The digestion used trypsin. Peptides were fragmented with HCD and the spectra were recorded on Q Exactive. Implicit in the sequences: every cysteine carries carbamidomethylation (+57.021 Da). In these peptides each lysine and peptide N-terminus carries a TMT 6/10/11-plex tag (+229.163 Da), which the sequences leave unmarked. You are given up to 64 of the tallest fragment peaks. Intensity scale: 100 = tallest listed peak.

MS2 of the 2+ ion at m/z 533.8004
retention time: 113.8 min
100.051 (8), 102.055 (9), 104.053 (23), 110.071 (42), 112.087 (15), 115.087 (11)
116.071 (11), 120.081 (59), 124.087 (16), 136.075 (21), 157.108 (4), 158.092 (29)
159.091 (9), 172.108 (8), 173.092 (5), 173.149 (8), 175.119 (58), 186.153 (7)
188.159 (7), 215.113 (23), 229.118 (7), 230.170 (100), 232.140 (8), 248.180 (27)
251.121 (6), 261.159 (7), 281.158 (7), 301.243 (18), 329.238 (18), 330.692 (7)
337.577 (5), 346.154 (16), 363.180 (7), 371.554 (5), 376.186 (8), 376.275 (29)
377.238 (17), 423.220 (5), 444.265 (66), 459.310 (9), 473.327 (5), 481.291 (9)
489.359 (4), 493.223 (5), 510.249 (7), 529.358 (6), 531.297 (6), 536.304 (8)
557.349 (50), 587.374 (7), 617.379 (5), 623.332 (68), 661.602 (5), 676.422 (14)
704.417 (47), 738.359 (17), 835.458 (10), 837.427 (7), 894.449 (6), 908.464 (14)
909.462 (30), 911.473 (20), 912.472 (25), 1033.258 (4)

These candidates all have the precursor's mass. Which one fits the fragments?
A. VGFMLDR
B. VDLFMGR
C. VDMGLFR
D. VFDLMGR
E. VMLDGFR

B.

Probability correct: 0.99
Ions assigned: 175.119 y1 +R, 232.140 y2 +G, 363.180 y3 +M, 510.249 y4 +F, 623.332 y5 +L, 738.359 y6 +D, 329.238 b1 +V, 444.265 b2 +D, 557.349 b3 +L, 704.417 b4 +F, 835.458 b5 +M, 157.108 y1-H2O, 158.092 y1-NH3, 215.113 y2-NH3, 346.154 y3-NH3, 493.223 y4-NH3, 301.243 a1, 529.358 a3, 676.422 a4, 229.118 int DL, 261.159 int LF, 376.186 int DLF, 104.053 immonium M, 112.087 immonium R-NH3, 120.081 immonium F, 230.170 intact tag